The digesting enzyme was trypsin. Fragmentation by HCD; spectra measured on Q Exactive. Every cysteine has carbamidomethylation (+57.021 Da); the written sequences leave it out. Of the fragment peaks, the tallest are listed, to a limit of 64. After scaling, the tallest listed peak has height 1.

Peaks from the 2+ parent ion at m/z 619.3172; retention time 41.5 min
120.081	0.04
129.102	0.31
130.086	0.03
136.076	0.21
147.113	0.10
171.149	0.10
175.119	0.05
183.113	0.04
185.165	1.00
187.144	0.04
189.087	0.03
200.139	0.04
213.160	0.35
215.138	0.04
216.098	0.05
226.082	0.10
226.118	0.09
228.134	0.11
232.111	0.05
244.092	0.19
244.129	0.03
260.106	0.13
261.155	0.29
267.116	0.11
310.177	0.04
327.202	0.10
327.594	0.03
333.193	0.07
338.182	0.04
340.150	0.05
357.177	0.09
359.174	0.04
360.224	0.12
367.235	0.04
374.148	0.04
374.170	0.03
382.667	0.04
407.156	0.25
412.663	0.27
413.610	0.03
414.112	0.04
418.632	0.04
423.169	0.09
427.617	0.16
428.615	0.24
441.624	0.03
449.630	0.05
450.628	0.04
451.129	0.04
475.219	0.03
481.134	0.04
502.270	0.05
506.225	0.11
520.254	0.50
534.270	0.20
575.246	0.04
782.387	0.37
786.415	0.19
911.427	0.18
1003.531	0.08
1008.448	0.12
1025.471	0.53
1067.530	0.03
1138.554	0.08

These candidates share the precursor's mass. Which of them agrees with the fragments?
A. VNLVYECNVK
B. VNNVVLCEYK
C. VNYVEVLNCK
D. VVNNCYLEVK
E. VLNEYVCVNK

Candidate E: VLNEYVCVNK. Per candidate, the matched b and y ions number 6 for A, 3 for B, 3 for C, 3 for D and 10 for E.

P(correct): 0.99
Matched peaks: 147.113 y1, 261.155 y2, 360.224 y3, 520.254 y4, 782.387 y6, 911.427 y7, 1025.471 y8, 1138.554 y9, 213.160 b2, 327.202 b3, 129.102 y1-H2O, 130.086 y1-NH3, 244.129 y2-NH3, 1008.448 y8-NH3, 310.177 b3-NH3, 185.165 a2, 200.139 internal-LN-CO, 216.098 internal-NE-CO, 226.082 internal-NE-H2O, 228.134 internal-LN, 232.111 internal-VC-CO, 244.092 internal-NE, 260.106 internal-VC, 357.177 internal-LNE, 359.174 internal-VCV, 374.148 internal-CVN, 407.156 internal-NEY, 423.169 internal-YVC, 506.225 internal-NEYV, 136.076 imm Y